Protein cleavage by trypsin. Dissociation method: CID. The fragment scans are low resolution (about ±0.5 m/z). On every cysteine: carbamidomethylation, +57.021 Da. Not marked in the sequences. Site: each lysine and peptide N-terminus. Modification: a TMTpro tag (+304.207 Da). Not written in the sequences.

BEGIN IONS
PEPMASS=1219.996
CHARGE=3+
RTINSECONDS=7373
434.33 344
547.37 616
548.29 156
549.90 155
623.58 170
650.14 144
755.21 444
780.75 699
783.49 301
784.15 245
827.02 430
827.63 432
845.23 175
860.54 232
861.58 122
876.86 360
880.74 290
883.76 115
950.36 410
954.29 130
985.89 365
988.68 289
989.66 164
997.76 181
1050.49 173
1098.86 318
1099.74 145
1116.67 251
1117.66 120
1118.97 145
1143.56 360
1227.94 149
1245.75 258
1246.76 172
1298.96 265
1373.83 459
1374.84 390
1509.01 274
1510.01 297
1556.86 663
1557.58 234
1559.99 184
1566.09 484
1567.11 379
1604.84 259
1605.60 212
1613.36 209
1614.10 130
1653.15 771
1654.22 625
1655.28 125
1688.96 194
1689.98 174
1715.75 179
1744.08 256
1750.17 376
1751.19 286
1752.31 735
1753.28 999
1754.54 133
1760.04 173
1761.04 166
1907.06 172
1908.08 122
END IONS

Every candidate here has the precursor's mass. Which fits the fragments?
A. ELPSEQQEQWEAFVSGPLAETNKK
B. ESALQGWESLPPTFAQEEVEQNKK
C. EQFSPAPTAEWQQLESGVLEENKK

Answer: A
b and y ions with a match: 31 for A, 4 for B and 5 for C.

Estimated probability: 99%
Ions assigned:
- y2 +KK, 883.76
- y3 +N, 997.76
- y4 +T, 1098.86
- y5 +E, 1227.94
- y6 +A, 1298.96
- y6^2, 650.14
- y8 +PL, 1509.01
- y8^2, 755.21
- y9 +G, 1566.09
- y10 +S, 1653.15
- y11 +V, 1752.31
- y11^2, 876.86
- y12^2 +F, 950.36
- y13^2 +A, 985.89
- y14^2 +E, 1050.49
- y15^2 +W, 1143.56
- y23^2, 1613.36
- b1 +E, 434.33
- b2 +L, 547.37
- b5 +PSE, 860.54
- b6 +Q, 988.68
- b7 +Q, 1116.67
- b8 +E, 1245.75
- b8^2, 623.58
- b9 +Q, 1373.83
- b10 +W, 1559.99
- b10^2, 780.75
- b11 +E, 1688.96
- b11^2, 845.23
- b12 +A, 1760.04
- b12^2, 880.74
- b13 +F, 1907.06
- b13^2, 954.29
- y4^2 or b7-H2O^2, 549.90
- b2 13C, 548.29
- b5 13C, 861.58
- b6 13C, 989.66
- y4 13C, 1099.74
- b7 13C, 1117.66
- b8 13C, 1246.76
- b9 13C, 1374.84
- y8 13C, 1510.01
- y9 13C, 1567.11
- y10 13C, 1654.22
- b11 13C, 1689.98
- b12 13C, 1761.04
- b13 13C, 1908.08